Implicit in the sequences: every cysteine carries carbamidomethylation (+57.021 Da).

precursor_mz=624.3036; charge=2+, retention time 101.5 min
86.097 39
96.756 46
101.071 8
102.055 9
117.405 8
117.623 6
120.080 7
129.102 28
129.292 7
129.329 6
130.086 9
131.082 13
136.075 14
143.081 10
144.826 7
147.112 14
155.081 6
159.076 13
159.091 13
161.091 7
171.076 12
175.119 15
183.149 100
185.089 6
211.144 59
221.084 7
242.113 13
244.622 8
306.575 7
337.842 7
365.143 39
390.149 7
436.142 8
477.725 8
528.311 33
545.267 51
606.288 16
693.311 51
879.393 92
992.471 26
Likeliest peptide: SAPLWSSSEQR (prob. 99%)
PTMs: none | Chemical formula: C53H82N16O19 | Calculated monoisotopic mass: 1246.5942 Da | Precursor mass error: -1.3 ppm | Explained intensity: 42% | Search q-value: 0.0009 | Protein: CBS domain-containing protein (TRIADDRAFT_50086, B3RT71)
Fragment ions:
ion	m/z
Imm-L/I	86.097
Imm-Q	101.071
Imm-E	102.055
a2	131.082
b2	159.076
Imm-W	159.091
y1	175.119
y9²⁺	545.267
y5	606.288
y6	693.311
y7	879.393
y8	992.471

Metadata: Species sampled: Trichoplax sp. H2. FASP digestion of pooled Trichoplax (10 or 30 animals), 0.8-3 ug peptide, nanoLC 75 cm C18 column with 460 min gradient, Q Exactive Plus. Sample conditions: material: whole animals. Protease: trypsin. Fragmentation by HCD.